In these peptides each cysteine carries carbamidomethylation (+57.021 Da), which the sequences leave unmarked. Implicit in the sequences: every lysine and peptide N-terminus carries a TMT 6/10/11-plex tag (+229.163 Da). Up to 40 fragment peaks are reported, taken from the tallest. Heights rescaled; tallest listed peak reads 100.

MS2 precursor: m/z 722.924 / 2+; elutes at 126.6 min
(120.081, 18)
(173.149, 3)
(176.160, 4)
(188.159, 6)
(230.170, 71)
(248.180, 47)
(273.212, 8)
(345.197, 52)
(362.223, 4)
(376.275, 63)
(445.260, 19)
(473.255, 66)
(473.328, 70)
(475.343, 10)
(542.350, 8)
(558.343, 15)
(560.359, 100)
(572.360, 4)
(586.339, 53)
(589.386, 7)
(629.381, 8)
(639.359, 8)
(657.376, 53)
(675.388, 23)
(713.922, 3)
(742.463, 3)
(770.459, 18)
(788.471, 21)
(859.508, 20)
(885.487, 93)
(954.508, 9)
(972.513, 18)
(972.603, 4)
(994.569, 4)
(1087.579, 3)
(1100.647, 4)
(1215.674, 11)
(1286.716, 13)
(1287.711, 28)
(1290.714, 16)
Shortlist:
1. DQLALDSPK [near certain, 99%]
Mods: only the fixed ones
Calculated monoisotopic mass: 1443.8339 Da
Matched intensity: 81%
Bonds covered: 8 of 8
Protein match: Large ribosomal subunit protein eL18 (RPL18, Q07020)
Position in protein: 124-132
Species: Homo sapiens
Precursor neutral mass: 1443.833 Da
Termini: one end was not made by the enzyme
Residues whose order the peaks leave open: none
Marked peaks: {"230.170": "tag ion", "345.197": "b1", "376.275": "y1", "445.260": "a2", "473.255": "b2", "473.328": "y2", "542.350": "y3-H2O", "558.343": "a3", "560.359": "y3", "586.339": "b3", "629.381": "a4", "639.359": "b4-H2O", "657.376": "b4", "675.388": "y4", "713.922": "precursor-H2O^2+", "742.463": "a5", "770.459": "b5", "788.471": "y5", "859.508": "y6", "885.487": "b6", "954.508": "b7-H2O", "972.513": "b7", "1100.647": "y8"}

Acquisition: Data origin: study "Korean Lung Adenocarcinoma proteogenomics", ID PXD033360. This one is from Homo sapiens. Conditions of this sample: material: lung tissue; clinical group: never-smoker lung adenocarcinoma without EGFR or ALK alteration; extract: tryptic peptides, high-pH reversed-phase fraction, global proteome; fraction: 10. Protease used: trypsin. The instrument in this experiment was Q Exactive; ions were fragmented by HCD.